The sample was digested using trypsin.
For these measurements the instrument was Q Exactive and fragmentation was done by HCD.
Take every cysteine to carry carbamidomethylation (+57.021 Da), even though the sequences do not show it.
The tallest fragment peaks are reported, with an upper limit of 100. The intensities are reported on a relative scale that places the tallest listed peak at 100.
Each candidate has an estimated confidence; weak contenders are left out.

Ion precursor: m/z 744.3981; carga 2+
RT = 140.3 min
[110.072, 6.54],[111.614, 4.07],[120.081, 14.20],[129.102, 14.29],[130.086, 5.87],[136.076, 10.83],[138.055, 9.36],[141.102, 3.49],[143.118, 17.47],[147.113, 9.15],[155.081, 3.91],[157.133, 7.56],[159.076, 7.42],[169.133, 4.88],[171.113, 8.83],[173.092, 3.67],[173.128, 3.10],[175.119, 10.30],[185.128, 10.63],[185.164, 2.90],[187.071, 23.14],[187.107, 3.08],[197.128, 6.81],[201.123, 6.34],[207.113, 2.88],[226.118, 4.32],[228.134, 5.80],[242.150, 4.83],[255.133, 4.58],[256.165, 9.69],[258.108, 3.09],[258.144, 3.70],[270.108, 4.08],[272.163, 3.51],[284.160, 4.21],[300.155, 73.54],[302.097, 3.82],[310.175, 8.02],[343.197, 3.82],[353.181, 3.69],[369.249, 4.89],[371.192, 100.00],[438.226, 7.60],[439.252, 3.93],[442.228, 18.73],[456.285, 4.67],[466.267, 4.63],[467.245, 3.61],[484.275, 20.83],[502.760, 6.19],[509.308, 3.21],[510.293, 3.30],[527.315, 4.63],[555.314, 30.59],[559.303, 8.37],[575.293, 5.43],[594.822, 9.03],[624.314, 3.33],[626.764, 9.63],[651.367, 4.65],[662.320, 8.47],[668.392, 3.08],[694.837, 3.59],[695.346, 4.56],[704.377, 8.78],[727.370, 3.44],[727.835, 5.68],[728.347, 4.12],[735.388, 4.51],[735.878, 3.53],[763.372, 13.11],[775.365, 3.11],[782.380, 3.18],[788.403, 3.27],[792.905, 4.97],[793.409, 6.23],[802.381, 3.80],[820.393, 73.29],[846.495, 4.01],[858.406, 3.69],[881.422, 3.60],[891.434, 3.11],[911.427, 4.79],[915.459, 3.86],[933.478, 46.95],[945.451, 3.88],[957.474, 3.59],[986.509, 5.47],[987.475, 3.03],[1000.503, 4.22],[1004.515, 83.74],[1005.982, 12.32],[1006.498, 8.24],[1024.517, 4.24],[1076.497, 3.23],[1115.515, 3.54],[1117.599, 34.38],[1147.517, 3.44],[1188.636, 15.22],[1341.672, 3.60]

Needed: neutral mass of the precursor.
It is 1486.782 Da, since (m/z − 1.00728) × 2 gives that value.

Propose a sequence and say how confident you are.
DALAIAIGTSHGAYK (0.99)

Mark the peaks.
371.192 b4, 1004.515 y10, 300.155 b3, 820.393 y8, 933.478 y9, 1117.599 y11, 555.314 b6, 187.071 b2, 484.275 b5, 143.118 internal IG-CO, 1188.636 y12, 129.102 y1-H2O, 763.372 y7, 136.076 imm(Y), 185.128 internal AL, 256.165 internal ALA, 147.113 y1, 594.822 y12++, 171.113 internal IG, 662.320 y6, 559.303 y11++, 310.175 y2, 157.133 internal AL-CO, 159.076 a2, 110.072 imm(H), 502.760 y10++, 130.086 y1-NH3, 986.509 y10-H2O, 575.293 y5, 369.249 internal ALAI, 242.150 internal AIG, 651.367 y13++, 466.267 b5-H2O, 527.315 a6, 735.388 precursor-H2O++, 915.459 y9-H2O, 343.197 a4, 802.381 y8-H2O, 353.181 b4-H2O, 467.245 y9++, 1341.672 b14, 735.878 precursor-NH3++, 272.163 a3, 668.392 b7